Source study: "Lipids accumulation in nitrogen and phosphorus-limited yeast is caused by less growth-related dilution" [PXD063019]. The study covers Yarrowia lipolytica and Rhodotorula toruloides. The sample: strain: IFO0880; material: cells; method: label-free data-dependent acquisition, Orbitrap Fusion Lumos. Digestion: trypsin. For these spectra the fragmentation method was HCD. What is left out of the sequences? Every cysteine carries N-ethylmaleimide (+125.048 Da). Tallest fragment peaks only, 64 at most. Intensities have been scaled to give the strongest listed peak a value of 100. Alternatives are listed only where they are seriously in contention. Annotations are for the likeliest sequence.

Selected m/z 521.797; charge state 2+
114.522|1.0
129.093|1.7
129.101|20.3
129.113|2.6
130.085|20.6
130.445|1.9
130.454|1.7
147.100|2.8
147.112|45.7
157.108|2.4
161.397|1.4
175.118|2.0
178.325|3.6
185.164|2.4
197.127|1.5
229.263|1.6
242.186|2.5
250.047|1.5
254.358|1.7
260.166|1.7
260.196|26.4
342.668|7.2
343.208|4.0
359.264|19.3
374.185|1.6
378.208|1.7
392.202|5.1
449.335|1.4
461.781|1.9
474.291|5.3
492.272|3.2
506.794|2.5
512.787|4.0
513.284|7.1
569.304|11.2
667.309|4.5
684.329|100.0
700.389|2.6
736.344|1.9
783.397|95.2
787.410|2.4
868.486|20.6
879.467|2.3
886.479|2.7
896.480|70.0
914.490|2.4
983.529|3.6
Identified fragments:
y1-H2O: 129.101
a1: 129.113
y1-NH3: 130.085
y1: 147.112
y2-H2O: 242.186
y2: 260.196
b6++: 342.668
b3: 343.208
y3: 359.264
b7++: 392.202
y4: 474.291
precursor-H2O++: 512.787
precursor-NH3++: 513.284
b5: 569.304
b6-NH3: 667.309
b6: 684.329
y6: 700.389
b7: 783.397
y7: 787.410
a8: 868.486
y8: 886.479
b8: 896.480
Proposed peptide: RVSPEDVIK
Confidence in the match: 99%
Mods: none
Formula: C45H79N13O15
Theoretical neutral mass: 1041.5819 Da
Explained intensity: 90%
Bond coverage: 7 of 8
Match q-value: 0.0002
Stretches of unproven order: P4-E5